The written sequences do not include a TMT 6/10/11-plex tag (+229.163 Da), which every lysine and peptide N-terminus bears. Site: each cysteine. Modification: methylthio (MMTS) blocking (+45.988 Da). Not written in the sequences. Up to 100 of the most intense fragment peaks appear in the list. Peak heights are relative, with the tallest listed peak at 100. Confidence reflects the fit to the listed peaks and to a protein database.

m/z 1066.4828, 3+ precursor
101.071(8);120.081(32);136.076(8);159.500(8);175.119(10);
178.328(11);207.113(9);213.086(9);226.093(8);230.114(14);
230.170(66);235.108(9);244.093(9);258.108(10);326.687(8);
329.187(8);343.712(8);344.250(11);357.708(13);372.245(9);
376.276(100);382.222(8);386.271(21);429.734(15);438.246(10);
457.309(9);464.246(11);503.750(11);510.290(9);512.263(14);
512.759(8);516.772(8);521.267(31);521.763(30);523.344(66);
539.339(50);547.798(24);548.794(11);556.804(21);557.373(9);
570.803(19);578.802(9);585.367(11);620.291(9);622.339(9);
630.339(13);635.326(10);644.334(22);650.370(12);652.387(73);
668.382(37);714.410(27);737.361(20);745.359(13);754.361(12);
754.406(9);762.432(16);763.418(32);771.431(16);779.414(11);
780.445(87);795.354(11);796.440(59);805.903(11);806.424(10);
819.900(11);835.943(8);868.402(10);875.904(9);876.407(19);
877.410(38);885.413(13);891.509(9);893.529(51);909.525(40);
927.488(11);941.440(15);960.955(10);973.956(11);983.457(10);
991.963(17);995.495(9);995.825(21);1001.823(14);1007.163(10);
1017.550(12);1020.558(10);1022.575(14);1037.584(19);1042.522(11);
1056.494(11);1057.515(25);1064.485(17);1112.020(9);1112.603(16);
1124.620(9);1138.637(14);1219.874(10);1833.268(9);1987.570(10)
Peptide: RAGAEGSS[Phospho]NVFSMFDQT[Phospho]QIQEFK selected as M+2
How sure: 70%
Other contenders: RAGAEGSS[Phospho]NVFS[Phospho]MFDQTQIQEFK selected as M+2 (prob. 20%)
Taxon: Mus musculus | Precursor neutral mass: 3196.427 Da (M+2 peak)
Fragment annotation, assuming the first:
376.276  y1
523.344  y2
652.387  y3
780.445  y4
893.529  y5
386.271  b1
457.309  b2
585.367  b4
714.410  b5
357.708  b5²⁺
771.431  b6
429.734  b7²⁺
762.432  y4-H2O
763.418  y4-NH3
754.406  b6-NH3
927.488  b8-H3PO4
464.246  b8-H3PO4²⁺
521.267  b9-H3PO4²⁺
570.803  b10-H3PO4²⁺
644.334  b11-H3PO4²⁺
557.373  a4
258.108  GAE internal
101.071  imm. Q
120.081  imm. F
230.170  cleaved tag

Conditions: Species: Mus musculus. Tissue proteins extracted, trypsin digested, TMT 10-plex labeled and pooled; acetyl-lysine immunoaffinity enrichment, then TiO2 phosphopeptide enrichment of flow-through; 2D nanoLC-MS/MS on Dionex UltiMate 3000 with Orbitrap Fusion Lumos, MS2 quantification. Recorded for this sample: strain: C57BL/6J; material: quadriceps muscle; extract: TiO2 phosphopeptide enrichment (acetyl-lysine flow-through); sex: male; mixed groups: young, aged, aged + Corylin, pooled reference. The digesting enzyme was trypsin. The peptides were measured on Orbitrap Fusion Lumos.